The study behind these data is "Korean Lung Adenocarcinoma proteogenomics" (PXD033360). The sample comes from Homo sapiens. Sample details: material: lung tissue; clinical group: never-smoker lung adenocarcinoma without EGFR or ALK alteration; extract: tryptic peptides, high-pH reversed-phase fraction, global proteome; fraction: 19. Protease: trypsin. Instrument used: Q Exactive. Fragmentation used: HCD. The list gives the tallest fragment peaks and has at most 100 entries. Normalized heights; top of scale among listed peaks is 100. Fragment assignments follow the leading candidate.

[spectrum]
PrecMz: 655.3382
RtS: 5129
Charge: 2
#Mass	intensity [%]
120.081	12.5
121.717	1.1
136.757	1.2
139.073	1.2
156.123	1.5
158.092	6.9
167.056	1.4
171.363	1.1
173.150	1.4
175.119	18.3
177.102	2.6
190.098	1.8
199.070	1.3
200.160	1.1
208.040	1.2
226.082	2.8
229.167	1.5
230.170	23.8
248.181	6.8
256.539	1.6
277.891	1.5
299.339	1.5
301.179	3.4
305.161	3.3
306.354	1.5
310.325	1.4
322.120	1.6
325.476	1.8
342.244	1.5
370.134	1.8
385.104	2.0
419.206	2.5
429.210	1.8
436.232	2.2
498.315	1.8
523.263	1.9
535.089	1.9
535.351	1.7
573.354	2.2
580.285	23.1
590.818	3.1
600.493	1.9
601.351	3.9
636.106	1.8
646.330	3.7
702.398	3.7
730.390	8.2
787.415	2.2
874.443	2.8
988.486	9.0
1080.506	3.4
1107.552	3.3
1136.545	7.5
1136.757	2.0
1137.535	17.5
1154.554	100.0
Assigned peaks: 175.119 = y1 | 436.232 = y4 | 523.263 = y5 | 580.285 = y6 | 590.818 = y9++ | 601.351 = b3 | 730.390 = b4 | 787.415 = b5 | 874.443 = b6 | 988.486 = b8 | 158.092 = y1-NH3 | 305.161 = y2-NH3 | 419.206 = y4-NH3 | 226.082 = b2-H2O | 429.210 = b6-NH3++ | 573.354 = a3 | 702.398 = a4 | 646.330 = parent-H2O++ | 120.081 = F immonium | 230.170 = whole tag
Candidates, best first:
1. (+42.01)-SNK(+229.16)EGSGGFR | confident, 99%
Formula: C52[13C]4H89N16[15N]O19 | Precursor error: -0.5 ppm | Explained intensity: 42% | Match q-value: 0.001 | Source protein: Translin-associated protein X (TSNAX, Q99598) | Location: 2-11 | Protein's organism: Homo sapiens | Precursor neutral mass: 1308.662 Da | Order taken from the database: N2-K3